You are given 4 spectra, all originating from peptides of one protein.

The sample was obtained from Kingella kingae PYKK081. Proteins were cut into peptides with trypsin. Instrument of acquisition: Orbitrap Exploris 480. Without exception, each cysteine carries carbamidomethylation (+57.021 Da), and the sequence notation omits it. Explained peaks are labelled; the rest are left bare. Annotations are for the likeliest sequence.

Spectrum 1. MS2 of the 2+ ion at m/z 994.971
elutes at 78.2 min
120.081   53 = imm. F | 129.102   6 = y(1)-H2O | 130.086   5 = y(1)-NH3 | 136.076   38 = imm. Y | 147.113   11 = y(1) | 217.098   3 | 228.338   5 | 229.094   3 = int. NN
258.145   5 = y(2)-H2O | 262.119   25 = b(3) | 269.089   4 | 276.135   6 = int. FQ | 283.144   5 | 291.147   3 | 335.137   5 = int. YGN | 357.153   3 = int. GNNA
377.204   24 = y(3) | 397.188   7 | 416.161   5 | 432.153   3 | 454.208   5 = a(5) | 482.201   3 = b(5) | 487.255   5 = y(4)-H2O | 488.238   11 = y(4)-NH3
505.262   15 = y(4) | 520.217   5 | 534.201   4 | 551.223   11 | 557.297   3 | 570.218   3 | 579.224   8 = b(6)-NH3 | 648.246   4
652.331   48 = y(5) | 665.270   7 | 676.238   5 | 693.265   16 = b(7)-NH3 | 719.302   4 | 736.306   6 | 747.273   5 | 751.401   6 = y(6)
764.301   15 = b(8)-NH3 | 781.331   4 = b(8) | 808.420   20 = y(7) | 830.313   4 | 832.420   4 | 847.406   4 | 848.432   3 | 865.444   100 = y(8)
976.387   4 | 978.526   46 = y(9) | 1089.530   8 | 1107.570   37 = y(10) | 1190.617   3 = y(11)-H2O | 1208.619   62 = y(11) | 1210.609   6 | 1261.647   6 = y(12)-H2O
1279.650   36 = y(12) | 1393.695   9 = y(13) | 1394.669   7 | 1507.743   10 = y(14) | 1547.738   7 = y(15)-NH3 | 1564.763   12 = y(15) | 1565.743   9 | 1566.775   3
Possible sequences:
1. GGFYGNNATEIGGVFQTEK [0.99]

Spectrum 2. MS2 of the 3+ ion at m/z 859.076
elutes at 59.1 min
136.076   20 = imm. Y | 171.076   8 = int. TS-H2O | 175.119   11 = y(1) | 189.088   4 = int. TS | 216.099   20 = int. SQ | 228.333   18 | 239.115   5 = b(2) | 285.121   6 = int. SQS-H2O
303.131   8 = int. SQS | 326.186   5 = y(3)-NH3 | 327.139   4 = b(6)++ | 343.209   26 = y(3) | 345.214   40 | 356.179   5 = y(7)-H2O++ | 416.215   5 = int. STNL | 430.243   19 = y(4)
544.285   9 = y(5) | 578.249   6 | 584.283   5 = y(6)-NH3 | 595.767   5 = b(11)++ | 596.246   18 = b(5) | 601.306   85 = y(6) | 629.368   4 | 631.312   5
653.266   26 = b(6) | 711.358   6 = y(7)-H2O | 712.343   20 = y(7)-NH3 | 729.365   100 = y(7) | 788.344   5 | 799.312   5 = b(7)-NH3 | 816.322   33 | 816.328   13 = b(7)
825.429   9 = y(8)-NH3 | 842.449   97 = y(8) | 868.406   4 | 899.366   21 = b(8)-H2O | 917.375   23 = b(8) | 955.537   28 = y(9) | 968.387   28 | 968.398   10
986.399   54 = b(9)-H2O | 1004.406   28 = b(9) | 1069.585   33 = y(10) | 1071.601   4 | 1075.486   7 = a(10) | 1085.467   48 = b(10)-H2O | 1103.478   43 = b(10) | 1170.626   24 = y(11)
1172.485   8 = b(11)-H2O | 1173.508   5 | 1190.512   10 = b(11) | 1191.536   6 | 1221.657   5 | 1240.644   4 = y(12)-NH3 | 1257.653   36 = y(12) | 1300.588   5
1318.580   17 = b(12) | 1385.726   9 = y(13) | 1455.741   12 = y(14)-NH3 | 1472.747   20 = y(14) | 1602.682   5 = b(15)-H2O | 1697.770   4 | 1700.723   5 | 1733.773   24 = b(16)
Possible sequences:
1. HTDNQGYTSVSQSTNLLQGNSPAR [0.99]

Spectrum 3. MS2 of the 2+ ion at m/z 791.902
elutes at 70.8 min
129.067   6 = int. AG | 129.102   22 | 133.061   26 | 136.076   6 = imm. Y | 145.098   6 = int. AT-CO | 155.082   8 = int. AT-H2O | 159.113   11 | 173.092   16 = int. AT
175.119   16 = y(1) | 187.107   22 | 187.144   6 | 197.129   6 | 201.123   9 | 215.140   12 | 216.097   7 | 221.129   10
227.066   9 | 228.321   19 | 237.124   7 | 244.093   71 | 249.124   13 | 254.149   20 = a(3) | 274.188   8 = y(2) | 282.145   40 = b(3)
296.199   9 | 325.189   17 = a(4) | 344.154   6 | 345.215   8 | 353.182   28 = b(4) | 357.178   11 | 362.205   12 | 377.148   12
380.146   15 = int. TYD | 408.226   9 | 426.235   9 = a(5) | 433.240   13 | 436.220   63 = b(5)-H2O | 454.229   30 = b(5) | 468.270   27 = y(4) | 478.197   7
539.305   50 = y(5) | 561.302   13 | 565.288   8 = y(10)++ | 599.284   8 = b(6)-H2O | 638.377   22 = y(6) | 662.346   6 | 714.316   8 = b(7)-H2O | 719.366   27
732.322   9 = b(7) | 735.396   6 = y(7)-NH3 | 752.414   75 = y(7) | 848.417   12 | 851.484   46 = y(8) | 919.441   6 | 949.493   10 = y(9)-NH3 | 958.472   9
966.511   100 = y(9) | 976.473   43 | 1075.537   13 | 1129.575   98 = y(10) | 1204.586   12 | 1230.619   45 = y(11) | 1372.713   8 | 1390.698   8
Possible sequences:
1. [-17.0265]-QGIATYDVNVAGHVR [0.99]

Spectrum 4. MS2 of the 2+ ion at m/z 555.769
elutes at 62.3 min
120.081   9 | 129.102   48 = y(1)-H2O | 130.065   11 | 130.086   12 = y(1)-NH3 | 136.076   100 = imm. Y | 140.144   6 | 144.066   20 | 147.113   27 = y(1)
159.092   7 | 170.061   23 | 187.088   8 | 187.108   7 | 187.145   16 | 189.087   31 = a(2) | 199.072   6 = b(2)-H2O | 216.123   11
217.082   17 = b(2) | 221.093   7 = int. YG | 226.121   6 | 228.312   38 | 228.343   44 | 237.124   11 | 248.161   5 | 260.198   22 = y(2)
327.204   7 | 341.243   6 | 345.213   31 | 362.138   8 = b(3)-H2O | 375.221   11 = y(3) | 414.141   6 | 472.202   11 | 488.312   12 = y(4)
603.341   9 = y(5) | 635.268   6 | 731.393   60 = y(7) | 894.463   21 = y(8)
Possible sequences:
1. DTYGADIDIK [0.99]

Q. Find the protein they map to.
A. Transferrin-binding protein 2 (tbpB_2, A0AAX2J797).

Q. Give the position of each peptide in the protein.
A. QGIATYDVNVAGHVR (182-196), HTDNQGYTSVSQSTNLLQGNSPAR (197-220), DTYGADIDIK (238-247), GGFYGNNATEIGGVFQTEK (267-285).

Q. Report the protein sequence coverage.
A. They cover 23% of the protein, 68 of its 295 residues.